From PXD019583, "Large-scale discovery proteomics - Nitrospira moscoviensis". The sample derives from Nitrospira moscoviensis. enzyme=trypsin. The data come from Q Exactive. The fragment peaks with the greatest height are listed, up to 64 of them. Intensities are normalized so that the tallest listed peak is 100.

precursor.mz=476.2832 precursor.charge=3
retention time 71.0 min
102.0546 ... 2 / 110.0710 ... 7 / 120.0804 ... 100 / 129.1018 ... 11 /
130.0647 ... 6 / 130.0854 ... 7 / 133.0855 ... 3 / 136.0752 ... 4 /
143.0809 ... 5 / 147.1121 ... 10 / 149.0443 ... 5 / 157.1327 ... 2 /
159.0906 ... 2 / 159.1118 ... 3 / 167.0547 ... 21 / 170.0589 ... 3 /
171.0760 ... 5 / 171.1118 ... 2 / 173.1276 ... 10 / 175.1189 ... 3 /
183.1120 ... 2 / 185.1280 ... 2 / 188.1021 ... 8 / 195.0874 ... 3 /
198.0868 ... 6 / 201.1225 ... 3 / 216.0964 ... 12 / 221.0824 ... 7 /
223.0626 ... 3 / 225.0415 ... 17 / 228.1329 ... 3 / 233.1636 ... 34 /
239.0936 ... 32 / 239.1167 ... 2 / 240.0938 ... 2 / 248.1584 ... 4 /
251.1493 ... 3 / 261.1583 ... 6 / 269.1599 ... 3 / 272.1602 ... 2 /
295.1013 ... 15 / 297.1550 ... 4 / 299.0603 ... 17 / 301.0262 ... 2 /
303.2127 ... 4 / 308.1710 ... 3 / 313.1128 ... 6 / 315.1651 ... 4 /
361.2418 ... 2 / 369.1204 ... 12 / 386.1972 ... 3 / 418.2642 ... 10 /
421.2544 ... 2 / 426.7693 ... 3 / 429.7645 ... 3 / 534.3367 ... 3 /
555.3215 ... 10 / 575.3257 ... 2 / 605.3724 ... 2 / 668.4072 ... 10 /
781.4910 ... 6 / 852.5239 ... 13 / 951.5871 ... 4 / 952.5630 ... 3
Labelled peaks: 147.1121 = y1 +K | 248.1584 = y2 +T | 361.2418 = y3 +L | 418.2642 = y4 +G | 555.3215 = y5 +H | 668.4072 = y6 +L | 781.4910 = y7 +I | 852.5239 = y8 +A | 426.7693 = y8++ | 951.5871 = y9 +V | 261.1583 = b2 +FL | 129.1018 = y1-H2O | 130.0854 = y1-NH3 | 201.1225 = y4-NH3++ | 269.1599 = y5-H2O++ | 233.1636 = a2 | 157.1327 = AI-CO internal | 171.1118 = VA internal | 185.1280 = AI internal | 188.1021 = NT-CO internal | 195.0874 = HG internal | 198.0868 = NT-H2O internal | 216.0964 = NT internal | 228.1329 = LN internal | 251.1493 = LH internal | 272.1602 = TVA internal | 297.1550 = NTV-H2O internal | 308.1710 = LHG internal | 315.1651 = NTV internal | 421.2544 = ILHG internal | 110.0710 = Imm-H | 120.0804 = Imm-F
Leading candidate: FLNTVAILHGLTK
Confidence: 99%
PTMs: none; Calculated monoisotopic mass: 1425.8344 Da; Mass error: -4.6 ppm; Matched intensity: 59%; Bonds covered: 10 of 12; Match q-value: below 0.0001; Measured neutral mass: 1425.828 Da; Order not fixed by the main ion series: F1-L2, N3-T4